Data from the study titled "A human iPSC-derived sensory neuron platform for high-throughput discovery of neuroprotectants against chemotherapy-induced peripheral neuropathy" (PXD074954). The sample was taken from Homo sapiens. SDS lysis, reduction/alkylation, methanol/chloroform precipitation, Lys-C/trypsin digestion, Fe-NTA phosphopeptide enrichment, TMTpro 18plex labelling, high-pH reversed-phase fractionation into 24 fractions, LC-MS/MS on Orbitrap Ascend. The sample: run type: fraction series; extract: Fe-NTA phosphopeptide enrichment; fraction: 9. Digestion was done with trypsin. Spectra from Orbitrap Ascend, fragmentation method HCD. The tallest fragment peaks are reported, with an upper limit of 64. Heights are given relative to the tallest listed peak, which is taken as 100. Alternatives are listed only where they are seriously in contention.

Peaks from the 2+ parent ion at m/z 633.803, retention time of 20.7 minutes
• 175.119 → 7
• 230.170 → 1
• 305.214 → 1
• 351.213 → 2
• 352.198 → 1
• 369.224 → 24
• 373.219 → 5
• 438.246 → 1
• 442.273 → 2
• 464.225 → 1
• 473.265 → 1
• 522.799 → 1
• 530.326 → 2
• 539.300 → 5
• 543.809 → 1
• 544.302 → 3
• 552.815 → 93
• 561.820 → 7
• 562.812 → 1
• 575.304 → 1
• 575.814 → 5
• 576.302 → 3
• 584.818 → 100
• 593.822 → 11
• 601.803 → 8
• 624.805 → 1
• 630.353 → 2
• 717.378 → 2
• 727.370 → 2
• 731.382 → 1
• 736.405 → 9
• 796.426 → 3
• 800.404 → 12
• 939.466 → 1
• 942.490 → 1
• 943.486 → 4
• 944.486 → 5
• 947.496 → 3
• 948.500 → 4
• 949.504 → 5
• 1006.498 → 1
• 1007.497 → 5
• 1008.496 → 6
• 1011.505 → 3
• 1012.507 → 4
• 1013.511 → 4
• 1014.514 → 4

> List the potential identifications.
[TMTpro]-M[Oxidation]AAHS[Phospho]PPR
Assignment confidence: 99%
Runners-up: none

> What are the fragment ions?
175.12 [y1], 305.21 [intact tag], 351.21 [y3-18], 352.20 [y3-17], 369.22 [y3], 438.25 [y4-98], 530.33 [b3-64], 575.30 [y5-98], 576.30 [b3-18], 584.82 [precursor-98^2], 601.80 [precursor-64^2], 624.81 [precursor-18^2], 717.38 [y7-98], 731.38 [b4], 800.40 [b5-98]

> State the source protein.
Protein tweety homolog 2 (TTYH2, Q9BSA4), residues 440 to 447.

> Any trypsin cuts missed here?
It has none.

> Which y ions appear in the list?
y1 and y3.

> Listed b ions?
b4.